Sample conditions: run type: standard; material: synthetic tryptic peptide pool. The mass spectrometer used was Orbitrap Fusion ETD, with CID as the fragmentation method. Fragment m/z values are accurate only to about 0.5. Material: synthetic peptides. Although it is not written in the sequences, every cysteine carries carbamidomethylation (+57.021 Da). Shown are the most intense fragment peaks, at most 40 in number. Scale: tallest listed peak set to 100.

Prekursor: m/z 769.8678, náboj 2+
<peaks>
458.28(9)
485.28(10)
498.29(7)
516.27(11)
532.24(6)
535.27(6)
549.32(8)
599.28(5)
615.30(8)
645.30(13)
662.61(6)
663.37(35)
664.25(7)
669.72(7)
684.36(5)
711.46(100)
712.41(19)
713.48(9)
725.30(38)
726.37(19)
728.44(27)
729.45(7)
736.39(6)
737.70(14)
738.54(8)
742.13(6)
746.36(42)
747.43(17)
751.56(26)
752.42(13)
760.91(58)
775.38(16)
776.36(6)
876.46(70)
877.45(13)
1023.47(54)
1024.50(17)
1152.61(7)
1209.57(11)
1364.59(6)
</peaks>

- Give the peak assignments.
  y4 at 549.32 | y6 at 775.38 | y7 at 876.46 | y8 at 1023.47 | y9 at 1152.61 | y10 at 1209.57 | y11++ at 669.72 | b5 at 516.27 | b6 at 663.37 | b12 at 1364.59 | y4-NH3 at 532.24 | b5-H2O at 498.29 | b6-H2O at 645.30 | b7-H2O at 746.36 | a7 at 736.39 | precursor-H2O++ at 760.91 | b6 13C at 664.25 | b7-H2O 13C at 747.43 | y6 13C at 776.36 | y7 13C at 877.45 | y8 13C at 1024.50

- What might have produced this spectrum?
  LSEGEFTPEM(ox)QVR
How sure: 99%

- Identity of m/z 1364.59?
  m/z 1364.59 is assigned as b12, that is, the first 12 residues (LSEGEFTPEMQV), charge 1+.